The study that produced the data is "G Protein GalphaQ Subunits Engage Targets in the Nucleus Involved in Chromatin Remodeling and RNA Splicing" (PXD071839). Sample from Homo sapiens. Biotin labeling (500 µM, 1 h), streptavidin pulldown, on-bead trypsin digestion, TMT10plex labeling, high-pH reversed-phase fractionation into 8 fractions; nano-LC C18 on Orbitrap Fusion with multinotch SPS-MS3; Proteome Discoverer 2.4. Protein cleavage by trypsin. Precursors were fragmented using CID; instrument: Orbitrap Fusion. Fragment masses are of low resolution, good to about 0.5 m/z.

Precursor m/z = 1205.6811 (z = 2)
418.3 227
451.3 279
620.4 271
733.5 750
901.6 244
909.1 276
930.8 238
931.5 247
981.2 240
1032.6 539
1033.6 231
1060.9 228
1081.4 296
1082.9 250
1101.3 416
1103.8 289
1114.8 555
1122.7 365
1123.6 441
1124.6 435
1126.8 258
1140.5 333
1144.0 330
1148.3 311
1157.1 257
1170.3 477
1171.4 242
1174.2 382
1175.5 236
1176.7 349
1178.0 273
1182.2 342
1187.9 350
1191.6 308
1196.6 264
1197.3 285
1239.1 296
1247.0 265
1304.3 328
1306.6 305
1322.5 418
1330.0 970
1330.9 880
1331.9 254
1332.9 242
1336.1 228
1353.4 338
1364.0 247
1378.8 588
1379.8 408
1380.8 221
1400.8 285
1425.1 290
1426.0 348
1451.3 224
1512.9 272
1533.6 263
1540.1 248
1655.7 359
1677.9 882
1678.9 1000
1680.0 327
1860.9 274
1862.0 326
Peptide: (+304.21)-LTTLPSDFC(+57.02)GLTHLVK(+304.21), probability 0.90
Elemental formula: C97[13C]14H182N22[15N]4O30S; Calculated mass: 2409.3587 Da; Error: -4.6 ppm; Explained intensity: 27%; Bond coverage: 7 of 15; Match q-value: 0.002; Observed mass: 2409.348 Da; Residues the ladder does not order: P5-D7, F8-L11, T12-L14
Peak annotations: 418.3 = b1, 451.3 = y1, 620.4 = b3, 733.5 = b4, 901.6 = y5, 1032.6 = b7, 1033.6 = b7 13C, 1196.6 = precursor-H2O^2, 1378.8 = y9, 1379.8 = y9 13C, 1677.9 = y12, 1678.9 = y12 13C, 1860.9 = b14, 1862.0 = b14 13C